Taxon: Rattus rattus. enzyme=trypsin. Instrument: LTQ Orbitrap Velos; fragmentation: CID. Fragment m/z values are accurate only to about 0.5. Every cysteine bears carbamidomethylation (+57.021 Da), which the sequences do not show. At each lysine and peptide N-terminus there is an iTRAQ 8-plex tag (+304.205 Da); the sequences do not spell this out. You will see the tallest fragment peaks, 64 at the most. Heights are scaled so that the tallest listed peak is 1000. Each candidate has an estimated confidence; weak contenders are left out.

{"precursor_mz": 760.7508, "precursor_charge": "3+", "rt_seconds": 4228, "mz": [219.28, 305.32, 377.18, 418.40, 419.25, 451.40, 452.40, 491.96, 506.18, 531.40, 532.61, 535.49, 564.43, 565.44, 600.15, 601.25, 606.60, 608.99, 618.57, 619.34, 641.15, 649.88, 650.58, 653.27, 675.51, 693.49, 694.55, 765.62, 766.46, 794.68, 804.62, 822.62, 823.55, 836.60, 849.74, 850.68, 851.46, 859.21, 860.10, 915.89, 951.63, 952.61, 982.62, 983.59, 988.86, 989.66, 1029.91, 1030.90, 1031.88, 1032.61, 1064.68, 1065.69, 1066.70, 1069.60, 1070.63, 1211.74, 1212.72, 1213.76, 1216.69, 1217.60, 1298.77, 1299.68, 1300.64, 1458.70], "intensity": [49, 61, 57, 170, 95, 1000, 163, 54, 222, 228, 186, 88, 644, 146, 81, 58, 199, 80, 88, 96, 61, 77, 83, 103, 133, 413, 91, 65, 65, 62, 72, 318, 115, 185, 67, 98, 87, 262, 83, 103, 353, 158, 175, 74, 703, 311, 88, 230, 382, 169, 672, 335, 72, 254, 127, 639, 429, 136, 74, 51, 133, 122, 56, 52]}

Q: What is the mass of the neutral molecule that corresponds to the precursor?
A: From (m/z − 1.00728) × 3 we get 2279.231 Da.

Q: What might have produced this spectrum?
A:
1. LLSFADLFSCEELK (prob. 99%)

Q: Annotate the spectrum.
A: 451.40 y1; 564.43 y2; 693.49 y3; 822.62 y4; 982.62 y5; 491.96 y5++; 1069.60 y6; 535.49 y6++; 1216.69 y7; 608.99 y7++; 418.40 b1; 531.40 b2; 618.57 b3; 765.62 b4; 836.60 b5; 951.63 b6; 1064.68 b7; 1211.74 b8; 606.60 b8++; 1298.77 b9; 649.88 b9++; 1458.70 b10; 794.68 b11++; 859.21 b12++; 915.89 b13++; 675.51 y3-H2O; 804.62 y4-H2O; 641.15 b9-H2O++; 452.40 y1 isotope; 565.44 y2 isotope; 694.55 y3 isotope; 823.55 y4 isotope; 952.61 b6 isotope; 983.59 y5 isotope; 1065.69 b7 isotope; 1070.63 y6 isotope; 1212.72 b8 isotope; 1217.60 y7 isotope; 1299.68 b9 isotope

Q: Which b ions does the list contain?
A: b1, b2, b3, b4, b5, b6, b7, b8, b9, b10, b11, b12 and b13.

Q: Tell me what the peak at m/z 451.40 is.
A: The ion at m/z 451.40 is y1, corresponding to the last residue (K), charge 1+.

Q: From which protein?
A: Kelch repeat and BTB (POZ) domain containing 2 (Predicted), isoform CRA_a (Kbtbd2, A6K117, Rattus norvegicus), residues 136 to 149.

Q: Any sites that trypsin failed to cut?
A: None.